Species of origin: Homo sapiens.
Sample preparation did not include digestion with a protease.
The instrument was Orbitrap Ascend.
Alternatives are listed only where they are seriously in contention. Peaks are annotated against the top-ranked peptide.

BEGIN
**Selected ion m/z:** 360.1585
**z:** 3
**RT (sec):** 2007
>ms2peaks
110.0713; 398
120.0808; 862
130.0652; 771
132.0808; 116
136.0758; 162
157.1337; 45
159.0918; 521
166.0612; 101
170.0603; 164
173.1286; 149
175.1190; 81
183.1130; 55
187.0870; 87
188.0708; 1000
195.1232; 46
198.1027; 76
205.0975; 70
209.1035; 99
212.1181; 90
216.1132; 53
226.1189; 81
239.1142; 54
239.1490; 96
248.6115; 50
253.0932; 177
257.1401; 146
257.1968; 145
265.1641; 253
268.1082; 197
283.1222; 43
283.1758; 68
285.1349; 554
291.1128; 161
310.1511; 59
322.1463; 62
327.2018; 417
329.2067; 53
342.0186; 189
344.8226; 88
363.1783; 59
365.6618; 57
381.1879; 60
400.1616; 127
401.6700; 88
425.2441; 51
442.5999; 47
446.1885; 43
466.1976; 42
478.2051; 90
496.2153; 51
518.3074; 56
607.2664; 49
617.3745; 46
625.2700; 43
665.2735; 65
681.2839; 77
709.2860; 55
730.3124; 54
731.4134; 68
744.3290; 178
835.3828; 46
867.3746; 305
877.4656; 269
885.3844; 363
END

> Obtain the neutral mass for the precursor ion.
Mass (neutral) 1077.454 Da, computed as (m/z − 1.00728) × 3.

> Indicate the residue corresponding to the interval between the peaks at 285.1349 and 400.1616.
The step is 115.0267; aspartate (D) has residue mass 115.0269 and matches it.

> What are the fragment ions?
{"y1": 205.0975, "y8++": 466.1976, "b2": 285.1349, "b3": 400.1616, "b5++": 322.1463, "b6": 730.3124, "b6++": 365.6618, "y1-H2O": 187.0870, "b5-H2O": 625.2700, "a2": 257.1401, "int(HDK)": 381.1879, "int(DKDS)": 446.1885, "int(HDKD)": 496.2153, "immonium H": 110.0713, "immonium F": 120.0808, "immonium W": 159.0918}

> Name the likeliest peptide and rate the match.
FHDKDSSGW
Conf.: 0.99

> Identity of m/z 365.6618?
The signal at m/z 365.6618 corresponds to b6++, namely the first 6 residues (FHDKDS), charge 2+.

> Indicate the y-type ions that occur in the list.
y1 and y8.

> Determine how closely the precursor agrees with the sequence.
The calculated value is m/z 360.1578, and the resulting error is +1.9 ppm.

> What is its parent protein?
ATP-dependent RNA helicase DDX3Y (DDX3Y, O15523), residues 52 to 60.